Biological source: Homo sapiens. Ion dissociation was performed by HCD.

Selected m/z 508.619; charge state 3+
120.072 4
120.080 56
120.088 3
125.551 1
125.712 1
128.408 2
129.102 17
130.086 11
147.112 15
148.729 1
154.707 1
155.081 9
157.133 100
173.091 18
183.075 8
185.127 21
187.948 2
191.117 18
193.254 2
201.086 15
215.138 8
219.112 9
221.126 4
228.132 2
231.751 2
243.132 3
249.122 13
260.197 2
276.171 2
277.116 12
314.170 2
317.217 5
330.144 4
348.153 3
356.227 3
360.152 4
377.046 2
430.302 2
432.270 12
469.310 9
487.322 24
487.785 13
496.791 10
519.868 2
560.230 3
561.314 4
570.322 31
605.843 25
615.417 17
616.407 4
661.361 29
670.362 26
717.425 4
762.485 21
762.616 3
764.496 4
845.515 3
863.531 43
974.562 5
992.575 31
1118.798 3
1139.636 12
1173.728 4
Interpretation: ALEAFETFKKGLGL
Reliability: confident, 98%
Elemental formula: C72H114N16O20; Calculated mass: 1522.8395 Da; Share of listed intensity explained: 83%; Bonds covered: 8 of 13; Observed mass: 1522.835 Da
Fragment annotation: imm(F) at 120.080; a2+ at 157.133; int(EA-CO) at 173.091; int(EA-H2O) at 183.075; b2+ at 185.127; int(AF-CO) at 191.117; int(EA) at 201.086; int(LE-CO) at 215.138; int(AF) at 219.112; int(TF-CO) at 221.126; int(GLG) at 228.132; int(LE) at 243.132; int(TF) at 249.122; int(FK) at 276.171; int(FE) at 277.116; b3+ at 314.170; int(EAF-H2O) at 330.144; int(EAF) at 348.153; int(KGLG) at 356.227; y8++ at 432.270; y5+ at 487.322; y9-H2O++ at 487.785; y9++ at 496.791; y10-H2O++ at 561.314; y10++ at 570.322; y11++ at 605.843; y6+ at 615.417; y12-H2O++ at 661.361; y12++ at 670.362; y7+ at 762.485; y8-H2O+ at 845.515; y8+ at 863.531; y9-H2O+ at 974.562; y9+ at 992.575; y10+ at 1139.636